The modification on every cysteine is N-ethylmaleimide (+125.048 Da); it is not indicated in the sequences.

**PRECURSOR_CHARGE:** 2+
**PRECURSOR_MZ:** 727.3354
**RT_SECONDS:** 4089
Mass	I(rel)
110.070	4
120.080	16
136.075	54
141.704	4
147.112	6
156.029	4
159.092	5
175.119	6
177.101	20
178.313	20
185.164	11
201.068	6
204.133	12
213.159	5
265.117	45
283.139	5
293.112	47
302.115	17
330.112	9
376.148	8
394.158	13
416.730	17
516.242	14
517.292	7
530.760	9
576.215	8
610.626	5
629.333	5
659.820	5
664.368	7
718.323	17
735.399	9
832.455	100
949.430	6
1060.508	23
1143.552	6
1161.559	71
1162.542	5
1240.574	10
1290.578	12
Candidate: YETCPAFAEIGK (99%)
Chemical formula: C66H96N14O21S | Calculated monoisotopic mass: 1452.6595 Da | Precursor mass error: -2.2 ppm | Share of listed intensity explained: 79% | Bonds covered: 9 of 11 | Observed mass: 1452.656 Da | Order taken from the database: A8-I10
Matched peaks:
ion	m/z
y_8+	832.455
y_10+	1161.559
imm. Y	136.075
b_2+	293.112
a_2+	265.117
y_9+	1060.508
precursor-H2O++	718.323
y_8++	416.730
internal-TC-CO	302.115
imm. F	120.080
internal-PAFAE	516.242
b_3+	394.158
y_2+	204.133
y_11+	1290.578
internal-TC	330.112
y_9++	530.760
y_7+	735.399
b_3-H2O+	376.148
y_5+	517.292
y_6+	664.368
y_1+	147.112
y_10-H2O+	1143.552

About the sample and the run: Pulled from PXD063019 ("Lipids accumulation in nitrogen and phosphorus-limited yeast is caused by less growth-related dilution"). Organisms in this study: Yarrowia lipolytica and Rhodotorula toruloides. Sample conditions: strain: IFO0880; material: cells; method: label-free data-dependent acquisition, Orbitrap Fusion Lumos. Protease used: trypsin. For these spectra the fragmentation method was HCD.